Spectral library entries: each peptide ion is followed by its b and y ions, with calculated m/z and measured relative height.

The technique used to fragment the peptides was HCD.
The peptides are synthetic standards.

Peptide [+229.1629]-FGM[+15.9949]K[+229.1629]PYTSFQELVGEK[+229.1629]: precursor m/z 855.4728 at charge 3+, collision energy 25
376.276 29 y1
377.239 7 b1
434.260 2 b2
469.780 13 b4 2+
505.318 13 y2
516.300 2 y7 2+
562.340 100 y3
581.295 2 b3
599.838 8 b6 2+
650.362 13 b7 2+
661.408 54 y4
693.878 12 b8 2+
767.412 18 b9 2+
774.492 28 y5
813.932 3 y12 2+
831.442 33 b10 2+
895.963 60 b11 2+
903.535 21 y6
952.505 56 b12 2+
992.561 5 y13 2+
1002.039 57 b13 2+
1030.550 10 b14 2+
1031.593 14 y7
1095.071 18 b15 2+
1178.662 4 y8
1265.694 7 y9
1366.742 3 y10
1626.858 3 y12

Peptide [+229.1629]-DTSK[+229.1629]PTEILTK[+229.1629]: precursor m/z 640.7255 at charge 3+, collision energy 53
345.197 100 b1
376.276 51 y1
445.771 14 b4 2+
446.245 34 b2
477.323 42 y2
494.297 2 b5 2+
533.277 33 b3
544.821 9 b6 2+
590.407 21 y3
609.343 19 b7 2+
703.492 7 y4
832.534 2 y5
890.535 5 b4
933.582 3 y6
1030.635 4 y7
1217.678 1 b7

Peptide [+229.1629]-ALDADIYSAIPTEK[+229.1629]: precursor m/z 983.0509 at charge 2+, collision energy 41
301.207 45 b1
376.276 30 y1
414.291 18 b2
505.318 13 y2
529.318 62 b3
600.355 11 b4
606.366 7 y3
703.419 58 y4
715.382 100 b5
816.503 5 y5
828.466 23 b6
887.540 2 y6
974.572 2 y7
991.530 12 b7
1078.562 10 b8
1137.635 1 y8
1149.599 5 b9
1262.683 1 b10

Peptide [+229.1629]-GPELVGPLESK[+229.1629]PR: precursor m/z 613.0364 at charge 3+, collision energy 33
175.119 8 y1
272.172 27 y2
287.192 32 b1
315.218 3 y3 2+
358.734 73 y4 2+
423.256 5 y5 2+
513.287 58 b3
528.324 55 y7 2+
556.835 81 y8 2+
606.369 38 y9 2+
626.371 100 b4
629.430 4 y3
662.911 38 y10 2+
716.462 18 y4
725.440 53 b5
775.959 44 y12 2+
782.461 63 b6
783.469 57 b11 2+
831.995 16 b12 2+
845.504 17 y5
958.588 7 y6
992.598 4 b8
1055.641 17 y7
1112.662 41 y8
1121.640 16 b9
1211.731 10 y9

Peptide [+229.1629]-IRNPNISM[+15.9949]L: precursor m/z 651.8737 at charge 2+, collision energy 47
132.102 9 y1
279.137 5 y2
343.254 20 b1
355.729 13 b4 2+
366.169 2 y3
412.751 100 b5 2+
469.293 14 b6 2+
499.355 10 b2
512.809 18 b7 2+
613.398 10 b3
710.451 4 b4
824.494 32 b5
1024.610 2 b7

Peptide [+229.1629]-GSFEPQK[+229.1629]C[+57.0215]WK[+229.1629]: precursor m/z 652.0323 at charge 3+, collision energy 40
287.192 21 b1
374.224 35 b2
376.276 50 y1
521.292 41 b3
540.325 11 y4 2+
562.355 34 y2
604.355 4 y5 2+
616.856 14 b7 2+
650.335 100 b4
652.881 63 y6 2+
696.871 10 b8 2+
717.402 6 y7 2+
722.386 44 y3
747.387 9 b5
789.911 4 b9 2+
790.937 6 y8 2+
834.453 5 y9 2+
875.446 16 b6
1079.644 8 y4
1232.704 1 b7
1304.755 12 y6
1392.735 1 b8
1433.797 1 y7

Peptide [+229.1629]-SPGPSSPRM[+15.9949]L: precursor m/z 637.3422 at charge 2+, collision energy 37
279.137 4 y2
317.202 100 b1
402.208 3 y7 2+
414.255 1 b2
471.276 12 b3
479.245 4 y9 2+
498.277 34 b8 2+
532.291 3 y4
571.795 6 b9 2+
619.323 3 y5
655.361 9 b5
706.355 1 y6
742.393 26 b6
803.408 2 y7
860.429 3 y8
957.482 14 y9

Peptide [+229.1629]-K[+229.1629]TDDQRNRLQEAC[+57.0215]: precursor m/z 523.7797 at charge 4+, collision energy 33
179.048 7 y1
250.086 2 y2
401.568 1 b6 3+
402.255 6 b3 2+
459.768 100 b4 2+
587.791 72 y9 2+
615.011 2 b11 3+
638.690 2 b12 3+
645.304 4 y10 2+

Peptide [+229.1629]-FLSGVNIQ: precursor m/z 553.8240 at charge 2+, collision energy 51
147.076 59 y1
377.239 88 b1
490.323 58 b2
577.355 71 b3
634.376 100 b4
733.445 9 b5
847.488 4 b6

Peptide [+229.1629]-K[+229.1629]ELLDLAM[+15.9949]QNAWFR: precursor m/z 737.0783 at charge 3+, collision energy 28
175.119 10 y1
294.218 3 b1 2+
322.187 7 y2
358.739 15 b2 2+
415.281 20 b3 2+
471.823 25 b4 2+
484.724 4 y7 2+
508.267 6 y3
520.243 2 y8 2+
529.337 100 b5 2+
576.785 1 y9 2+
579.304 5 y4
585.879 34 b6 2+
621.397 36 b7 2+
693.347 8 y5
694.915 16 b8 2+
758.944 7 b9 2+
815.966 5 b10 2+
821.405 7 y6
851.484 8 b11 2+
944.524 3 b12 2+
968.441 5 y7
1018.058 4 b13 2+
1039.478 6 y8
1057.666 2 b5
1152.562 12 y9
1170.750 1 b6
1241.787 2 b7
1267.589 3 y10
1380.673 2 y11

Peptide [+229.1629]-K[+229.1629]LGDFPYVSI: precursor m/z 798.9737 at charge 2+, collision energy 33
132.102 1 y1
219.134 8 y2
318.202 2 y3
510.318 29 b5 2+
558.845 31 b6 2+
578.318 5 y5
587.428 3 b1
640.376 100 b7 2+
689.910 57 b8 2+
700.512 1 b2
725.387 3 y6
733.426 17 b9 2+
872.561 12 b4
1019.629 7 b5
1279.745 3 b7
1378.813 1 b8

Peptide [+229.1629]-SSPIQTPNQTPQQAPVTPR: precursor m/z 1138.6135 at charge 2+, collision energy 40
175.119 13 y1
272.172 33 y2
317.202 65 b1
373.219 13 y3
404.234 100 b2
472.288 3 y4
501.287 10 b3
569.341 48 y5
614.371 54 b4
640.378 25 y6
717.378 4 y13 2+
742.430 82 b5
768.436 12 y7
843.477 42 b6
896.495 4 y8
993.548 76 y9
1054.573 9 b8
1094.595 17 y10
1182.632 9 b9
1222.654 12 y11
1283.679 11 b10
1336.697 8 y12
1433.750 96 y13
1534.797 18 y14
1662.856 11 y15
1775.940 3 y16
1872.993 14 y17
1960.025 3 y18